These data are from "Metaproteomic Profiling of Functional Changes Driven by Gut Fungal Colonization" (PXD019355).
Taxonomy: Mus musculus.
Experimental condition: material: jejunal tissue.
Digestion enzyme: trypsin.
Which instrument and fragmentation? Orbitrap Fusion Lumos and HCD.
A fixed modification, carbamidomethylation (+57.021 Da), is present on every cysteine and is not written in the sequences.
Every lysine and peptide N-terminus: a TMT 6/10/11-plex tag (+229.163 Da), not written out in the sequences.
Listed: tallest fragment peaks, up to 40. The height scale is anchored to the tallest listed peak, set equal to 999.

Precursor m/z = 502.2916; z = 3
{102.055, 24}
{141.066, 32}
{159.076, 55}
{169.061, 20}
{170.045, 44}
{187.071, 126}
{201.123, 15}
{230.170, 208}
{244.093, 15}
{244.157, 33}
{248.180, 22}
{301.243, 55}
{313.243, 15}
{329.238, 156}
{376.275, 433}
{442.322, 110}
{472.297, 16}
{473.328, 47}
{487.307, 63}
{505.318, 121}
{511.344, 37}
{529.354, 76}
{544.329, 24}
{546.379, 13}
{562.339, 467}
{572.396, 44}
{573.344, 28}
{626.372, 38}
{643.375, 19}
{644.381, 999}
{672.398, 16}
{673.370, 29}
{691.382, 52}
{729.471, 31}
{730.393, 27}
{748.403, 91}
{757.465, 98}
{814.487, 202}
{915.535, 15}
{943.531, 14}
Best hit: VLSDLGEGEK, probability 99%
Mods: only the fixed ones
Elemental formula: C60[13C]8H115N13[15N]2O22
Calculated monoisotopic mass: 1503.8550 Da
Error: -1.4 ppm
Share of listed intensity explained: 92%
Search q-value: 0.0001
Protein match: Plastin-1 (Pls1, Q3V0K9)
Position in protein: 508-517
Taxon: Mus musculus
Order not shown by the fragments: none
Peak assignments: b(4) 644.381, y(3) 562.339, y(1) 376.275, intact tag 230.170, b(6) 814.487, b(1) 329.238, internal-GE 187.071, y(2) 505.318, b(2) 442.322, b(5) 757.465, y(5) 748.403, b(3) 529.354, y(2)-H2O 487.307, a(1) 301.243, internal-GE-CO 159.076, y(4) 691.382, b(4)-H2O 626.372, b(3)-H2O 511.344, y(2)-H2O++ 244.157, a(5) 729.471, y(4)-H2O 673.370, y(5)-H2O 730.393, E immonium 102.055, y(3)-H2O 544.329, internal-GE-H2O 169.061, internal-GEG 244.093, a(7) 915.535, internal-LS 201.123, b(7) 943.531